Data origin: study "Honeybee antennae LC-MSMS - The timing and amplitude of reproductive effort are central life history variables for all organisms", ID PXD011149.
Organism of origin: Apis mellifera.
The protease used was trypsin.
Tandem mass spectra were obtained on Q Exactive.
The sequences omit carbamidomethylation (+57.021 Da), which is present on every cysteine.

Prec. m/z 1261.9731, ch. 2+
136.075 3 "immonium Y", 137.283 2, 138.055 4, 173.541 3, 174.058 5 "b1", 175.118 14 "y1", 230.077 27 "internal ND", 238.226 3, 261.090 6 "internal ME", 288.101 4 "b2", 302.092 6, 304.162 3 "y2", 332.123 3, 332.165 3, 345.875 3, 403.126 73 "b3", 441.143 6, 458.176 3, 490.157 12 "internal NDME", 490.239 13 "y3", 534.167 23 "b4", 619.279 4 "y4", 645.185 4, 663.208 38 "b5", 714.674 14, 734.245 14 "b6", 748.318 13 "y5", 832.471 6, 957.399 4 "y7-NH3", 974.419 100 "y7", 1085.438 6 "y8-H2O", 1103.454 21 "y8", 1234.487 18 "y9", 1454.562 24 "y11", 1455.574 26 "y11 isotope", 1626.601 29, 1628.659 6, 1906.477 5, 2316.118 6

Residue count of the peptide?
The peptide has 20 residues.

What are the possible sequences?
[+42.0106]-MNDMEAYGDGYMEPEEEWER (99%)